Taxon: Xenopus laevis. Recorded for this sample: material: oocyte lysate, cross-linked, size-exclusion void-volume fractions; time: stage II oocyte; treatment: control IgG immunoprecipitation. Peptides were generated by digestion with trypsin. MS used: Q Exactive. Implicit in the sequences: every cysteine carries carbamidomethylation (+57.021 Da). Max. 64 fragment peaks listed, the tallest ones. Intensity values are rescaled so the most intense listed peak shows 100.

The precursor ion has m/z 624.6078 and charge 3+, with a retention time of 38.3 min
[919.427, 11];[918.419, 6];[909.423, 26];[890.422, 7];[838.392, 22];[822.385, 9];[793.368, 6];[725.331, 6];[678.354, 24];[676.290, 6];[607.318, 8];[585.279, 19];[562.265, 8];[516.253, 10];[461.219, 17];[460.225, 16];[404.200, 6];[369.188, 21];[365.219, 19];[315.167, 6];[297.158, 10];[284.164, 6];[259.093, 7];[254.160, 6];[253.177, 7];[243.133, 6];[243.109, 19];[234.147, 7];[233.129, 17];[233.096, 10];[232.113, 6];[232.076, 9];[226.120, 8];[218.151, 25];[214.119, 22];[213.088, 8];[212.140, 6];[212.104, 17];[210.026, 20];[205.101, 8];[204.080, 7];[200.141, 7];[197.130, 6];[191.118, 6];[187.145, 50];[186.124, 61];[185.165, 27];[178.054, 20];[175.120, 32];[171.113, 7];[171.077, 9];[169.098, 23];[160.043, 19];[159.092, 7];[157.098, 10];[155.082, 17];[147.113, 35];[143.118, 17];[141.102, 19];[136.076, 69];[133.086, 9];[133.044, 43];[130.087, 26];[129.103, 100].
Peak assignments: y1-H2O 129.103 | a2 186.124 | Imm-C(cam) 133.044 | y1 147.113 | y1-NH3 130.087 | y8 909.423 | y2 218.151 | y6 678.354 | b2 214.119 | y7 838.392 | y3 365.219 | internal ANQF 461.219 | b3-H2O 297.158 | y5 607.318 | y2-H2O 200.141 | b3 315.167
Candidate: NVTMEECVACANQFAK
Confidence in the match: 0.99
Other possibilities: none close
Modifications: only the fixed ones; Monoisotopic mass: 1870.8012 Da; Precursor mass error: +0.2 ppm; Matched intensity: 41%